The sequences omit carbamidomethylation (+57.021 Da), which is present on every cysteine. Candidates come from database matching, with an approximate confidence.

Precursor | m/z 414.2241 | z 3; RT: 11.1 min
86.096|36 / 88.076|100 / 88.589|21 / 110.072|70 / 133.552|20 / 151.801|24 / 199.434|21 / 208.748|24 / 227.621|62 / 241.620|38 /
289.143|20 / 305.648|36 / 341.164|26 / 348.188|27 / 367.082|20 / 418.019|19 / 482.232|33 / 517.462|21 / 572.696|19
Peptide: RMGHAGAIVSGGK
How sure: good
Mods: none
Molecular formula: C51H89N19O15S
Share of listed intensity explained: 42%
Backbone bonds with an ion: 4 of 12
Measured neutral mass: 1239.650 Da
Residues whose order the peaks leave open: R1-H4, A5-G6, I8-V9, S10-K13
Fragment assignments: Imm-H 110.07, b4++ 241.62, b6++ 305.65, Imm-L/I 86.10, b4 482.23, y4 348.19, b7++ 341.16

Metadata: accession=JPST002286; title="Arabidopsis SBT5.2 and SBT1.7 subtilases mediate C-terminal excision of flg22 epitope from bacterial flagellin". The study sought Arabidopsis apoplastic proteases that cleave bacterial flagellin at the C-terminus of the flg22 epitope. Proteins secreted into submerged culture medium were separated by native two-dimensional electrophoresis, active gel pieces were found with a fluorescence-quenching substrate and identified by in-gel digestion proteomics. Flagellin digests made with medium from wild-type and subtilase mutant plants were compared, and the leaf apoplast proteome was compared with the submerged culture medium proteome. Recorded for this sample: organism: Arabidopsis thaliana; strain: Columbia; material: submerged culture medium; genotype: wild type; medium: B5 liquid medium with 1% sucrose; extract: Lys-C/trypsin digest. The proteins were cleaved with trypsin. Setup: Q Exactive, HCD.